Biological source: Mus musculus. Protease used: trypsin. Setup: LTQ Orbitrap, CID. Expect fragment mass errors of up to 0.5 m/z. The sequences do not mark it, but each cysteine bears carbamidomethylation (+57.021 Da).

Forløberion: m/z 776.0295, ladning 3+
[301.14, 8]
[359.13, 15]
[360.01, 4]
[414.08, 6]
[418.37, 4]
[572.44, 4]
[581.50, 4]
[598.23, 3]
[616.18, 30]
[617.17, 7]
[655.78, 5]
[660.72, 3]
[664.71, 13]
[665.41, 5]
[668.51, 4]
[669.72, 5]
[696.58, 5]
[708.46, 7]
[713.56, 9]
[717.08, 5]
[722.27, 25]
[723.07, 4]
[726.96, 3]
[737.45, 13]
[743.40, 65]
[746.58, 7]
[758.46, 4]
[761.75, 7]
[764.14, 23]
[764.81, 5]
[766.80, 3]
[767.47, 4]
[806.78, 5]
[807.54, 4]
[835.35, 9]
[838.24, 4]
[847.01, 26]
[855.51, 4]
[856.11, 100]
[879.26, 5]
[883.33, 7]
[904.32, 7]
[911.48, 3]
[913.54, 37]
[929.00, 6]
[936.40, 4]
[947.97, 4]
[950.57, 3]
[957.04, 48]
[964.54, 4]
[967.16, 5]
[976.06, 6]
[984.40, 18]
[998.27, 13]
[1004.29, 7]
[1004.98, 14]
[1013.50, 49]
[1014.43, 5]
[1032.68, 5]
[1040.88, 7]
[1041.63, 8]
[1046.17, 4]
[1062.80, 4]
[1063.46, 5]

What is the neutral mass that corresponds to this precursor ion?
By the relation M = (m/z − 1.00728) × 3, M is 2325.067 Da.

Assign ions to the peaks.
mz,ion
359.13,y3 +LAR
835.35,y7
936.40,y8 +T
664.71,y11++ +S(+79.97)PQ
722.27,y12++ +D
856.11,y15++ +PGL
913.54,y16++ +D
957.04,y17++ +S
1013.50,y18++ +L
301.14,b3 +NSV
414.08,b4 +L
616.18,b6 +SD
883.33,b9 +PGL
998.27,b10 +D
984.40,b18++
1040.88,b19++ +L
758.46,y14-H3PO4++
806.78,y15-H3PO4++
847.01,y15-H2O++
964.54,y18-H3PO4++
598.23,b6-H2O
737.45,y7-H3PO4 or b14-H2O++
743.40,prec-H3PO4+++
360.01,y3 isotope
617.17,b6 isotope

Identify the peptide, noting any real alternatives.
NSVLSDPGLDS(+79.97)PQTS(+79.97)PVILAR (98%)

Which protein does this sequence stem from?
Rho guanine nucleotide exchange factor 11 (Arhgef11, Q68FM7), residues 281 to 301.